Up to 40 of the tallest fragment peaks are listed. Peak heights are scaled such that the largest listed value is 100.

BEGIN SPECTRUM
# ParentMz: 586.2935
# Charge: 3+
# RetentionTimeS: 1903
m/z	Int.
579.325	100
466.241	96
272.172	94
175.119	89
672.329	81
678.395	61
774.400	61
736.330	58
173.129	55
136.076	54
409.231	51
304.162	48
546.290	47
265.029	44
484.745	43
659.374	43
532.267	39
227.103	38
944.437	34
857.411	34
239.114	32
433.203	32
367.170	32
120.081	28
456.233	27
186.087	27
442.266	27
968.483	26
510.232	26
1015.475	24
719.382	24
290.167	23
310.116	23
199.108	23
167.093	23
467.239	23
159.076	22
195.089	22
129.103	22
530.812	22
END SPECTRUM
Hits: {"HTQVLVASGQGM(ox)VEER": "99%"}
PTMs: oxidation on M12; Formula: C72H121N23O26S; Cleavages seen: 9 of 15; Protein: histidine--tRNA ligase (PTSG_11464, F2UTI8); Location: 594-609; Observed mass: 1755.859 Da; Order taken from the database: H1-T2, A7-Q10, G11-V13
Fragment matches: {"175.119": "y1", "239.114": "b2", "290.167": "b5 2+", "304.162": "y2", "367.170": "b3", "433.203": "y3", "442.266": "internal TQVL", "466.241": "b4", "579.325": "b5", "672.329": "y6-CH4SO", "678.395": "b6", "736.330": "y6", "857.411": "y8-CH4SO", "1015.475": "y10-CH4SO"}

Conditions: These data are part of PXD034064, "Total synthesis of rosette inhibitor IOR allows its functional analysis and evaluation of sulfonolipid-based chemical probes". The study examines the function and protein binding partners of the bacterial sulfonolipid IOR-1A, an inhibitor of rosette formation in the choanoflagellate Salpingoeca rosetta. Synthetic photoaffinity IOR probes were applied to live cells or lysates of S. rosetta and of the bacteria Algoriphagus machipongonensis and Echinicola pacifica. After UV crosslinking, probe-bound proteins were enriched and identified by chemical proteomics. Digested with trypsin.